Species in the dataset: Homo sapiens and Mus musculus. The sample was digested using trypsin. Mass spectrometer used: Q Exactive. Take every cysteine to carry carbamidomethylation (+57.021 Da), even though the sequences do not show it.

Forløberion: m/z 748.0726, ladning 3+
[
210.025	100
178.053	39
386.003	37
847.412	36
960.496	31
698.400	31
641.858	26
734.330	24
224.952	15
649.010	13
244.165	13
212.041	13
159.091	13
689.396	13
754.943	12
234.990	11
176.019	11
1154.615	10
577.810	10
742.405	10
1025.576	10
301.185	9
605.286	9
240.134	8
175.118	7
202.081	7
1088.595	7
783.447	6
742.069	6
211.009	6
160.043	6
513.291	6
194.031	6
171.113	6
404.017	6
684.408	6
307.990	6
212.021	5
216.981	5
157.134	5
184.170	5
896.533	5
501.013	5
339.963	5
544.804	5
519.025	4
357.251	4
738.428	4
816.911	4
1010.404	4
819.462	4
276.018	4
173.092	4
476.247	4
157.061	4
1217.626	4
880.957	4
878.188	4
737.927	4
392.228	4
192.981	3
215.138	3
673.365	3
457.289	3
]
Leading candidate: KIRQQEIEEKLIEEETAR
Estimated confidence: 99%
Runners-up: none found
Modified residues: none
Elemental formula: C95H164N28O34
Calculated mass: 2241.1965 Da
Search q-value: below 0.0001
Assignments: y1 at 175.118 | y4 at 476.247 | y5 at 605.286 | y6 at 734.330 | y7 at 847.412 | y8 at 960.496 | y9 at 1088.595 | y9(2+) at 544.804 | y10 at 1217.626 | b6 at 783.447 | b6(2+) at 392.228 | b7 at 896.533 | b8 at 1025.576 | b8(2+) at 513.291 | b9 at 1154.615 | b9(2+) at 577.810 | b10(2+) at 641.858 | b11(2+) at 698.400 | b12(2+) at 754.943 | b13(2+) at 819.462 | b11-H2O(2+) at 689.396 | parent-H2O(3+) at 742.069 | parent-NH3(3+) at 742.405